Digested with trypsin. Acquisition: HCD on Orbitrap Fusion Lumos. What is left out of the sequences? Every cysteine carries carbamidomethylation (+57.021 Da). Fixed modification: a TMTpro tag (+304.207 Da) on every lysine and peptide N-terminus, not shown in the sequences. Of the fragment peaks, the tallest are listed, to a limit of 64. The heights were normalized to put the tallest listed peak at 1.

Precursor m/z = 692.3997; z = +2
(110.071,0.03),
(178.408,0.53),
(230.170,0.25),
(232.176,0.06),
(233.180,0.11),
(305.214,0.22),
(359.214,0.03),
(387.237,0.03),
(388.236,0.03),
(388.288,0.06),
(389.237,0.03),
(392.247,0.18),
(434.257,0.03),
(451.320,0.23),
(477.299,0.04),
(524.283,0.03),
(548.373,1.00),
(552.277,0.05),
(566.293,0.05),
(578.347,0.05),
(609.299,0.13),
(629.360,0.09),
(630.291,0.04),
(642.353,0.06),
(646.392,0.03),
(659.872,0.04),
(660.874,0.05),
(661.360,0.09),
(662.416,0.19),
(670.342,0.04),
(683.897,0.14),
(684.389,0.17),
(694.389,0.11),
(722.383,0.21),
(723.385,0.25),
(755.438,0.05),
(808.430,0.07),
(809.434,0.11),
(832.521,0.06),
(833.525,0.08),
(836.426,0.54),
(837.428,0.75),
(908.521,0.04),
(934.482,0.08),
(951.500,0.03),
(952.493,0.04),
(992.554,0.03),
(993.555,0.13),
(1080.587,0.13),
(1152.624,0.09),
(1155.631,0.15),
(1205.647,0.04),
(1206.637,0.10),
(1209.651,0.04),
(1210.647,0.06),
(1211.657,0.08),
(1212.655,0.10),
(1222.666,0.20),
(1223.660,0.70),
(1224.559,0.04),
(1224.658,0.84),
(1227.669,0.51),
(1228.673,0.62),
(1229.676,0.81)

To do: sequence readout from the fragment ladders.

The precursor, m/z 692.3997 with charge state 2+, has neutral mass 1382.785 Da.

y series, read from the C-terminus, starting from water plus a proton (19.018):
y1 451.320: +432.302 = K(+304.21)
y2 548.373: +97.053 = P
y3 662.416: +114.043 = N
y5 832.521: +170.105 = a gap that fits A + V, or G + L/I (order open)
y6 992.554: +160.033 = C(+57.02)
Step from the final y ion to the whole peptide (MH+): 391.24 = S with the terminal +304.21

The b ions, taken from the N-terminus, build up from a proton (1.007):
b1 392.247: +391.240 = S with the terminal +304.21
b2 552.277: +160.030 = C(+57.02)
b3 609.299: +57.022 = G
b4 722.383: +113.084 = L/I
b5 836.426: +114.043 = N
End of the b ladder to MH+ - H2O: 529.36 = a gap that fits K(+304.21) + P (order open)

The match is SCGLNPK (calculated mass 1382.784 Da). These steps cannot tell L from I.

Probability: 0.99
Interpreted peaks: y2 548.373, b5 836.426, y1 451.320, tag ion 305.214, b4 722.383, y3 662.416, b1 392.247, b3 609.299, a4 694.389, a5 808.430, y5 832.521, b2 552.277, y6 992.554, a2 524.283